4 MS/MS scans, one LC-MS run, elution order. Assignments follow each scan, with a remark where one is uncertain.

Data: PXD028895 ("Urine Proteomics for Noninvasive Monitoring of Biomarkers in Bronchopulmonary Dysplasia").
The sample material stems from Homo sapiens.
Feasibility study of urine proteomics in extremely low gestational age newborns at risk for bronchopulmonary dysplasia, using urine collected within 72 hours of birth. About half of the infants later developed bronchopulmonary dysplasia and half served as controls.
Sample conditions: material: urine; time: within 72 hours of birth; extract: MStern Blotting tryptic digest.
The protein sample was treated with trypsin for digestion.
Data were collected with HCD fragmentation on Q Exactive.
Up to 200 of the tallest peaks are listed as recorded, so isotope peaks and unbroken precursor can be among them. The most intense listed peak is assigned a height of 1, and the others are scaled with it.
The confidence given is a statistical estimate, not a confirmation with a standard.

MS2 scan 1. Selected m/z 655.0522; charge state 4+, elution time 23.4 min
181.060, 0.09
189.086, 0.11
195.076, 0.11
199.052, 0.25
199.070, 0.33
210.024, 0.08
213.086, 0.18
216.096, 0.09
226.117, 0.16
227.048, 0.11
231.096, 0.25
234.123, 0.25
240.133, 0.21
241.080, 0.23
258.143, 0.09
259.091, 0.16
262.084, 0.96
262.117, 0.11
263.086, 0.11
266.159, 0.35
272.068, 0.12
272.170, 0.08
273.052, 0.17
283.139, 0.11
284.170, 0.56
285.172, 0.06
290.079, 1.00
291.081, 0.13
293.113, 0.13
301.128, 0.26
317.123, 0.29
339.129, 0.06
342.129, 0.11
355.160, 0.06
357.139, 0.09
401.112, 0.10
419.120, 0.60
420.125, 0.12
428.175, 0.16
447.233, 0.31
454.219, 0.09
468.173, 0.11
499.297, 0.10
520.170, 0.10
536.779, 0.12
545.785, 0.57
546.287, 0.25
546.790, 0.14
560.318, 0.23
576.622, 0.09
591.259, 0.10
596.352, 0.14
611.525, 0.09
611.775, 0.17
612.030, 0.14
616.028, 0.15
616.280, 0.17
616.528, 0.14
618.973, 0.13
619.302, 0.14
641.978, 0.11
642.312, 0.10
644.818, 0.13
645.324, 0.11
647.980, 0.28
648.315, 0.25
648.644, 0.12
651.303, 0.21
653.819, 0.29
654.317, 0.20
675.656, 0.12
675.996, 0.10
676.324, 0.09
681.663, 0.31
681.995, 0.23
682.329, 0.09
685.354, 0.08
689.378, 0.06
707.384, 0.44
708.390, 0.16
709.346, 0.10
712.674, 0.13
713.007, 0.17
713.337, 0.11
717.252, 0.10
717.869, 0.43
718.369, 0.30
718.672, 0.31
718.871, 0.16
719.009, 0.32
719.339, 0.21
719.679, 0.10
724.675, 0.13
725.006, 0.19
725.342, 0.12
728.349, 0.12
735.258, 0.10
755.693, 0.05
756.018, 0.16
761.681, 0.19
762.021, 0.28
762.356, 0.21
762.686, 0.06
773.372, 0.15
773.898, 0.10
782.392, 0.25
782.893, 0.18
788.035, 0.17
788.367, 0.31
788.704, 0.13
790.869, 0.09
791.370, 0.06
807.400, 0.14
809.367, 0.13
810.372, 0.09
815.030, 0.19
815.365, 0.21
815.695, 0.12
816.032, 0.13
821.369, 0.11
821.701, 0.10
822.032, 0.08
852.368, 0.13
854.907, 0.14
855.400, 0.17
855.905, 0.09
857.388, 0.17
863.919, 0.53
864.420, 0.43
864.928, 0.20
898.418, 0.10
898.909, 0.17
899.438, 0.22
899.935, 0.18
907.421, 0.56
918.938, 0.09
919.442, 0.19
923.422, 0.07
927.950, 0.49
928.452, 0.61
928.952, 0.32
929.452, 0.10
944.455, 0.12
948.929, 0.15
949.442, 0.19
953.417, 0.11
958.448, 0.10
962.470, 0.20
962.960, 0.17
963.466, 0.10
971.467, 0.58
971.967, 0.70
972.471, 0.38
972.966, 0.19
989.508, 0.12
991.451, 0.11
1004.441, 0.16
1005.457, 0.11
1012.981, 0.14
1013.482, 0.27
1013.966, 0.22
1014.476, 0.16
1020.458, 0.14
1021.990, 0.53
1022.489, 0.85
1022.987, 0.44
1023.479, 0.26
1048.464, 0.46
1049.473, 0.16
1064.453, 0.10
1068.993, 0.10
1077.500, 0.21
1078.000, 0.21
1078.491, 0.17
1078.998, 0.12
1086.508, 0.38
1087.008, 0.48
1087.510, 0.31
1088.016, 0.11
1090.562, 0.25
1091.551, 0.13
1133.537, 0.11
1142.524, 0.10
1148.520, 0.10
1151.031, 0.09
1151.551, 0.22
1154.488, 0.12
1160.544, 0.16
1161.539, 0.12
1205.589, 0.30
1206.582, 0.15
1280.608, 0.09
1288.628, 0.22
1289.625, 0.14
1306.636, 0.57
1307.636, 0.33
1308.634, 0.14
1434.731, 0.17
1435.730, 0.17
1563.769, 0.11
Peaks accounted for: 284.17 y2 +HK, 447.23 y3 +Y, 560.32 y4 +L, 707.38 y5 +F, 989.51 y8 +D(-h2o)GK, 1090.56 y9 +T, 545.79 y9^2+, 1205.59 y10 +D, 1306.64 y11 +T, 1434.73 y12 +K, 717.87 y12^2+, 1563.77 y13 +E, 782.39 y13^2+, 863.92 y14^2+ +Y, 899.44 y15^2+ +A, 927.95 y16^2+ +G, 618.97 y16^3+, 971.47 y17^2+ +S, 647.98 y17^3+, 1021.99 y18^2+ +T, 681.66 y18^3+, 1086.51 y19^2+ +E, 724.68 y19^3+, 1151.03 y20^2+ +E, 616.03 y21^4+ +C(cam), 317.12 b3 +GVC(cam), 266.16 y2-H2O, 536.78 y9-H2O^2+, 1288.63 y11-H2O, 644.82 y11-H2O^2+, 855.40 y14-NH3^2+, 918.94 y16-H2O^2+, 919.44 y16-NH3^2+, 962.47 y17-H2O^2+, 962.96 y17-NH3^2+, 1012.98 y18-H2O^2+, 1013.48 y18-NH3^2+, 1077.50 y19-H2O^2+, 1142.52 y20-NH3^2+, 181.06 int(TD(-h2o)-H2O), 189.09 int(TS), 199.07 int(TD(-h2o)), 213.09 int(ET-H2O), 216.10 int(SGA), 231.10 int(ET), 240.13 int(EK-H2O), 241.08 int(EE-H2O), 258.14 int(EK), 259.09 int(EE), 262.08 int(C(cam)E-CO), 272.07 int(C(cam)E-H2O), 283.14 int(D(-h2o)GK), 290.08 int(C(cam)E), 293.11 int(YE), 301.13 int(YH), 401.11 int(C(cam)EE-H2O), 419.12 int(C(cam)EE), 520.17 int(C(cam)EET), 263.09 int(C(cam)E-CO) M+1, 285.17 y2 M+1, 291.08 int(C(cam)E) M+1, 420.13 int(C(cam)EE) M+1, 546.29 y9^2+ M+1, 546.79 y9^2+ M+2, 616.28 y21^4+ M+1, 616.53 y21^4+ M+2, 619.30 y16^3+ M+1, 645.32 y11-H2O^2+ M+1, 648.32 y17^3+ M+1, 648.64 y17^3+ M+2, 682.00 y18^3+ M+1, 682.33 y18^3+ M+2, 708.39 y5 M+1, 718.37 y12^2+ M+1, 718.87 y12^2+ M+2, 725.01 y19^3+ M+1, 725.34 y19^3+ M+2, 782.89 y13^2+ M+1, 855.91 y14-NH3^2+ M+1, 864.42 y14^2+ M+1, 864.93 y14^2+ M+2, 899.94 y15^2+ M+1, 928.45 y16^2+ M+1, 928.95 y16^2+ M+2, 929.45 y16^2+ M+3, 963.47 y17-NH3^2+ M+1, 971.97 y17^2+ M+1, 972.47 y17^2+ M+2, 972.97 y17^2+ M+3, 1022.49 y18^2+ M+1, 1022.99 y18^2+ M+2, 1078.00 y19-H2O^2+ M+1, 1087.01 y19^2+ M+1, 1087.51 y19^2+ M+2, 1088.02 y19^2+ M+3, 1289.63 y11-H2O M+1, 1307.64 y11 M+1, 1308.63 y11 M+2, 1435.73 y12 M+1
Peptide matches:
  GVC(cam)EETSGAYEKTDTD(-h2o)GKFLYHK	likely
  GVC(cam)EETSGAYEKTDT(-h2o)DGKFLYHK	unlikely
Positional isomers that this scan does not fully resolve.

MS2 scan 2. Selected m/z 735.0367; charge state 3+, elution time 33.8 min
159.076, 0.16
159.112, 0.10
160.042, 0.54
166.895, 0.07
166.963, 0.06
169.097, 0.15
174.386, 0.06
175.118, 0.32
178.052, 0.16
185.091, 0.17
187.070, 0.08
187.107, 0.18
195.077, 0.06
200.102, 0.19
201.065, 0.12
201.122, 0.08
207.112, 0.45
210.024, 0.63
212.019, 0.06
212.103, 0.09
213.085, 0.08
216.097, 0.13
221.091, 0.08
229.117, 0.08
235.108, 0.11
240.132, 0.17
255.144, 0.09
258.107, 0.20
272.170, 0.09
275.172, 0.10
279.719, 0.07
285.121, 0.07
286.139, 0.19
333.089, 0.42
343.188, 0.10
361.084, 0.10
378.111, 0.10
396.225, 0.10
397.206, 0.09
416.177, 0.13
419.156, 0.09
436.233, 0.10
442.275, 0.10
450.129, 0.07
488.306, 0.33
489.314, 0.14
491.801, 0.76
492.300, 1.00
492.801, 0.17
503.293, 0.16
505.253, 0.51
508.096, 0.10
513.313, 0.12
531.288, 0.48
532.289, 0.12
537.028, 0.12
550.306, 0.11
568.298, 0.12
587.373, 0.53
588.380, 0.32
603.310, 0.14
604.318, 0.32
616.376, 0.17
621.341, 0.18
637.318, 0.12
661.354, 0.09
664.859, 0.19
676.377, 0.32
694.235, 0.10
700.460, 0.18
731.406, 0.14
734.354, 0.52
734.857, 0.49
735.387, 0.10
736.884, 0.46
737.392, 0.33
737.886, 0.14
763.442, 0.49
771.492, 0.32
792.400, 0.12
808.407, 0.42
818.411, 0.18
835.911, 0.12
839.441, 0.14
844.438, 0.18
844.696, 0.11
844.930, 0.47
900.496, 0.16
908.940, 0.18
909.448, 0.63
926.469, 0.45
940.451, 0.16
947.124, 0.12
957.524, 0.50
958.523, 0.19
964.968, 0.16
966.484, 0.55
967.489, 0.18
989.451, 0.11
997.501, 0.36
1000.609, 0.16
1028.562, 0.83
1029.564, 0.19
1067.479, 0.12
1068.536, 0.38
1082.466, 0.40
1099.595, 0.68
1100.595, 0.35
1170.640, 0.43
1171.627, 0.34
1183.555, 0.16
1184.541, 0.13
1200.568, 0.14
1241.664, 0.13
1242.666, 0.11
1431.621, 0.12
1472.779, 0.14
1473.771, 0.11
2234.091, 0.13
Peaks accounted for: 175.12 y1 +R, 503.29 y4 +SLQ, 616.38 y5 +L, 763.44 y6 +F, 900.50 y7 +H, 957.52 y8 +G, 1028.56 y9 +A, 1099.60 y10 +A, 550.31 y10^2+, 1170.64 y11 +A, 1241.66 y12 +A, 621.34 y12^2+, 664.86 y13^2+ +S, 1472.78 y15 +GS, 736.88 y15^2+, 844.44 y17^2+ +SQ, 908.94 y18^2+ +E, 187.11 b2 +VS, 792.40 y16-NH3^2+, 835.91 y17-NH3^2+, 169.10 b2-H2O, 240.13 b3-H2O, 159.11 a2, 200.10 int(AAG), 416.18 int(SAQE), 737.39 y15^2+ M+1, 909.45 y18^2+ M+1, 958.52 y8 M+1, 1029.56 y9 M+1, 1100.60 y10 M+1, 1242.67 y12 M+1, 1473.77 y15 M+1
Peptide matches:
  VSAQESQGSSAAAAGHFLSLQR selected as M+1	confident
PTMs: none; Formula: C92H148N30O33; Order not fixed by the main ion series: V1-S2, A3-Q4, S6-Q7, G8-S9, S19-Q21

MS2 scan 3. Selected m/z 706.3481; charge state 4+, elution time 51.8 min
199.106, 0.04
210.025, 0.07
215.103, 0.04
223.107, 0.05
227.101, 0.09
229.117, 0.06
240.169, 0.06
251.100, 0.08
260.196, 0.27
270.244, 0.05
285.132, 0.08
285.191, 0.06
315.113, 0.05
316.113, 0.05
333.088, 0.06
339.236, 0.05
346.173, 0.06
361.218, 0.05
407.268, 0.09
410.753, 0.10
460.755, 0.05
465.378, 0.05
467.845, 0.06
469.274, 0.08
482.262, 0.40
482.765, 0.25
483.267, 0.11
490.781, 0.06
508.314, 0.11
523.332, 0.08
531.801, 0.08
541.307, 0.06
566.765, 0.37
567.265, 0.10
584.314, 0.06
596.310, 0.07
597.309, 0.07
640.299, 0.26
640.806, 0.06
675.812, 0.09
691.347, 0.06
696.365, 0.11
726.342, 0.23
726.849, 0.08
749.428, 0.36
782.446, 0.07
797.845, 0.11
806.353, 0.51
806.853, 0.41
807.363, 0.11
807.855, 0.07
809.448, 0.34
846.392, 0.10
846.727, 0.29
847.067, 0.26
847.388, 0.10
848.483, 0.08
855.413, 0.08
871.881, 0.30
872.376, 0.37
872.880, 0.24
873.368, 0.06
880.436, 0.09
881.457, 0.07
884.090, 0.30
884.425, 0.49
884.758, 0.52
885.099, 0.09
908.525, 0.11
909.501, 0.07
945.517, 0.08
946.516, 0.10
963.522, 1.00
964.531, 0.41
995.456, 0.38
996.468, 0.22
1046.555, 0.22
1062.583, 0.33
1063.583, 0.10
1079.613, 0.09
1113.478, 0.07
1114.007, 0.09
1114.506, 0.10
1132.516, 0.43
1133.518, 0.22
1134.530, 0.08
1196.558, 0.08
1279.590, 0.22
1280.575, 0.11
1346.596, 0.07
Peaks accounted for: 260.20 y2 +LK, 407.27 y3 +F, 508.31 y4 +T, 880.44 y7 +NEE, 995.46 y8 +D, 1132.52 y9 +H, 566.77 y9^2+, 1279.59 y10 +F, 640.30 y10^2+, 675.81 y11^2+ +A, 726.34 y12^2+ +T, 806.35 y13^2+ +C(cam), 871.88 y14^2+ +M, 797.85 y13-NH3^2+, 749.43 b6-H2O, 963.52 b8-H2O, 482.26 b8-H2O^2+, 1062.58 b9-H2O, 531.80 b9-H2O^2+, 215.10 int(VD), 229.12 int(EV), 285.13 int(FH), 482.77 b8-H2O^2+ M+1, 483.27 b8-H2O^2+ M+2, 567.27 y9^2+ M+1, 640.81 y10^2+ M+1, 726.85 y12^2+ M+1, 806.85 y13^2+ M+1, 872.38 y14^2+ M+1, 872.88 y14^2+ M+2, 964.53 b8-H2O M+1, 996.47 y8 M+1, 1063.58 b9-H2O M+1, 1133.52 y9 M+1, 1134.53 y9 M+2
Peptide matches:
  RLVRP(ox)EVDVMC(cam)TAFHDNEETFLK	possible
  RLVRPEVDVM(ox)C(cam)TAFHDNEETFLK	possible
Positional isomers that this scan does not fully resolve.

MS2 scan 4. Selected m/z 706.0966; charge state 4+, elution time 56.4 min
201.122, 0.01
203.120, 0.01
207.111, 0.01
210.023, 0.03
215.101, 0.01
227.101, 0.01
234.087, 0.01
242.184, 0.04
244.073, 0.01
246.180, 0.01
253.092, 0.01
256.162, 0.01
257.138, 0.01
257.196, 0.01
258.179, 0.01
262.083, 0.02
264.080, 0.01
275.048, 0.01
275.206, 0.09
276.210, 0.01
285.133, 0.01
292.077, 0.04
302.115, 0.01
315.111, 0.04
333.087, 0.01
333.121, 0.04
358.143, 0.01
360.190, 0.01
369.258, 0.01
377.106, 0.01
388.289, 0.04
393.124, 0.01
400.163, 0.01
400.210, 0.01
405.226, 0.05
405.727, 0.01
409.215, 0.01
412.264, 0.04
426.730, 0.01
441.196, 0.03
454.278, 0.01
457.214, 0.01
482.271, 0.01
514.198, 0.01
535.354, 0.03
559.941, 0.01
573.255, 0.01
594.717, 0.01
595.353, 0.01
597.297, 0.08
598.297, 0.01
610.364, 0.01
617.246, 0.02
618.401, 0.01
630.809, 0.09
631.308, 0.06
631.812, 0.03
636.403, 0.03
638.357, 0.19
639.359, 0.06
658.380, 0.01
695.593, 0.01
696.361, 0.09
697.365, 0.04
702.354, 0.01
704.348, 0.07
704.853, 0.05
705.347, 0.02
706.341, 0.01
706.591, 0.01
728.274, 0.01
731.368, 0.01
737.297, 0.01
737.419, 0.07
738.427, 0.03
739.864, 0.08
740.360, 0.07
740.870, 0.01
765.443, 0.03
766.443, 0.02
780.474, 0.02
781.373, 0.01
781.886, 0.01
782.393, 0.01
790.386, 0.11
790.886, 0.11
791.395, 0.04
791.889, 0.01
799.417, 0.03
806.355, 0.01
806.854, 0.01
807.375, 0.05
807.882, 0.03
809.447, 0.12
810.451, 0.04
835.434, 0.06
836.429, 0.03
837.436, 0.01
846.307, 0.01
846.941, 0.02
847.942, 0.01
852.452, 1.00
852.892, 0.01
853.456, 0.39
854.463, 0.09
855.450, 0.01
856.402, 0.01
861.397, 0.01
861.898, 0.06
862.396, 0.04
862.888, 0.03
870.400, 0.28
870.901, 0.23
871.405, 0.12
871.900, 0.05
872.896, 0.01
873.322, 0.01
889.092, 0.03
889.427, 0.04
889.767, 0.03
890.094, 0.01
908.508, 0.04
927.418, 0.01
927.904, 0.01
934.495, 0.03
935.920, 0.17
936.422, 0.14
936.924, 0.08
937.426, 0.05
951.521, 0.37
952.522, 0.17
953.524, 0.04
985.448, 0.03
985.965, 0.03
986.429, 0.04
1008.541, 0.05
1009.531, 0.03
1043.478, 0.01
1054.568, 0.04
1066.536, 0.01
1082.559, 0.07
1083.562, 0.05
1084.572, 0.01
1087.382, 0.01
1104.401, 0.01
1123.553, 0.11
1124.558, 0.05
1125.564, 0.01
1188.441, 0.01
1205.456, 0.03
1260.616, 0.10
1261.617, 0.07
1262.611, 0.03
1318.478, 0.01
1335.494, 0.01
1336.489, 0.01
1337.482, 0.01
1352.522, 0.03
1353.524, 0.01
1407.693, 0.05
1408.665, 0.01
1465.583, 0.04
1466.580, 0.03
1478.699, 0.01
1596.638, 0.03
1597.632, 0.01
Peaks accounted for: 275.21 y2 +KK, 388.29 y3 +L, 535.35 y4 +F, 636.40 y5 +T, 765.44 y6 +E, 1123.55 y9 +DNE, 1260.62 y10 +H, 630.81 y10^2+, 1407.69 y11 +F, 704.35 y11^2+, 739.86 y12^2+ +A, 790.39 y13^2+ +T, 870.40 y14^2+ +C(cam), 935.92 y15^2+ +M, 985.45 y16^2+ +V, 889.09 y22^3+, 256.16 b2 +(carb)-LV, 412.26 b3 +R, 638.36 b5 +PE, 737.42 b6 +V, 852.45 b7 +D, 426.73 b7^2+, 951.52 b8 +V, 1082.56 b9 +M, 781.37 b13^2+, 257.20 y2-H2O, 258.18 y2-NH3, 861.40 y14-H2O^2+, 835.43 b7-NH3, 934.50 b8-NH3, 610.36 a5, 1054.57 a9, 215.10 int(VD), 227.10 int(PE), 234.09 int(C(cam)T-CO), 242.18 int(LK), 244.07 int(C(cam)T-H2O), 253.09 int(HD), 257.14 int(FH-CO), 262.08 int(C(cam)T), 264.08 int(MC(cam)-CO), 285.13 int(FH), 292.08 int(MC(cam)), 315.11 int(C(cam)TA-H2O), 333.12 int(C(cam)TA), 393.12 int(MC(cam)T), 441.20 int(PEVD), 457.21 int(TAFH), 482.27 int(VRPE), 514.20 int(FHDN), 276.21 y2 M+1, 631.31 y10^2+ M+1, 631.81 y10^2+ M+2, 639.36 b5 M+1, 704.85 y11^2+ M+1, 738.43 b6 M+1, 740.36 y12^2+ M+1, 766.44 y6 M+1, 790.89 y13^2+ M+1, 853.46 b7 M+1, 854.46 b7 M+2, 870.90 y14^2+ M+1, 871.41 y14^2+ M+2, 871.90 y14^2+ M+3, 889.43 y22^3+ M+1, 889.77 y22^3+ M+2, 936.42 y15^2+ M+1, 936.92 y15^2+ M+2, 937.43 y15^2+ M+3, 952.52 b8 M+1, 953.52 b8 M+2, 1083.56 b9 M+1, 1084.57 b9 M+2, 1124.56 y9 M+1, 1125.56 y9 M+2, 1261.62 y10 M+1, 1262.61 y10 M+2
Peptide matches:
  (carb)-LVRPEVDVMC(cam)TAFHDNEETFLKK	probable
PTMs: carbamylation on the N-terminus and carbamidomethylation on C10; Formula: C123H193N33O39S2; Order not fixed by the main ion series: P4-E5, D15-E17